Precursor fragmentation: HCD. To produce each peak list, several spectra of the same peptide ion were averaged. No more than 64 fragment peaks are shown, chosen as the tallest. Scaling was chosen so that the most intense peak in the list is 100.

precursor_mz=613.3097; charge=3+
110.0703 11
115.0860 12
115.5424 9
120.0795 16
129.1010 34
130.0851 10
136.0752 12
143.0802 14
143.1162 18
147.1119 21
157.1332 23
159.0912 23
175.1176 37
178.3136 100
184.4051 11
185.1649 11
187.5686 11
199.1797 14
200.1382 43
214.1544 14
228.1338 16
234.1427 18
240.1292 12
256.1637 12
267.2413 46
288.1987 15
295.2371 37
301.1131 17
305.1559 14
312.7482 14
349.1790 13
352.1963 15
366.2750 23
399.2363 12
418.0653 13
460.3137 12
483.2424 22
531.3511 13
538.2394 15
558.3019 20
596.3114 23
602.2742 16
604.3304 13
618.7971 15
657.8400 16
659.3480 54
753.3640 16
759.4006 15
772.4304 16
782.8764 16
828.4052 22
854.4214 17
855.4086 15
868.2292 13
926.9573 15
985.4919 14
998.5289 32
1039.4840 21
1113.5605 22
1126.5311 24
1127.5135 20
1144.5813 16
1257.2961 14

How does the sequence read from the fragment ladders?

The neutral mass is 1836.907 Da for the 3+ precursor at m/z 613.3097.

Beginning at water plus a proton (19.018), read the y ions from the C-terminus:
y1 147.1119: +128.0941 = K
y2 234.1427: +87.0308 = S
y4 460.3137: +226.1710 = a gap consistent with L/I + L/I
y5 531.3511: +71.0374 = A
y6 753.3640: +222.0129 = C(+119.00)
y7 854.4214: +101.0574 = T
y9 1039.4840: +185.0626 = a mass that would fit A + N, or G + Q
y10 1126.5311: +87.0471 = S
MH+ minus the last y ion: 711.38 = a gap of unknown composition

b series, N-terminal end first, starting from the mass of a proton (1.007):
b2 143.0802: +142.0729 = a gap consistent with A + A
b3 256.1637: +113.0835 = L/I

The complement of y 1126.5311 lies 456.23 from b 256.1637: a gap of unknown composition

The steps fix [gap 142.0729]L[gap 456.23]S[gap 185.0626]TC(cys)A[gap 226.1710]SK, where a mass stands for residues that they leave open. Any L could be I.

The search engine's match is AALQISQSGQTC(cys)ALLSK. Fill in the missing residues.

- AA: calculated 142.074, observed 142.0729
- QISQ: calculated 456.233, observed 456.23
- GQ: calculated 185.080, observed 185.0626
- LL: calculated 226.168, observed 226.1710
Total: 1836.907 Da calculated, 1836.907 Da from the precursor.

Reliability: confident, 99%
Fragment annotation: 115.09 a2, 129.10 y1-H2O, 130.09 y1-NH3, 143.08 b2, 147.11 y1, 234.14 y2, 256.16 b3, 460.31 y4, 531.35 y5, 618.80 y11-H2O++, 753.36 y6, 782.88 y14-H2O++, 854.42 y7, 1039.48 y9, 1126.53 y10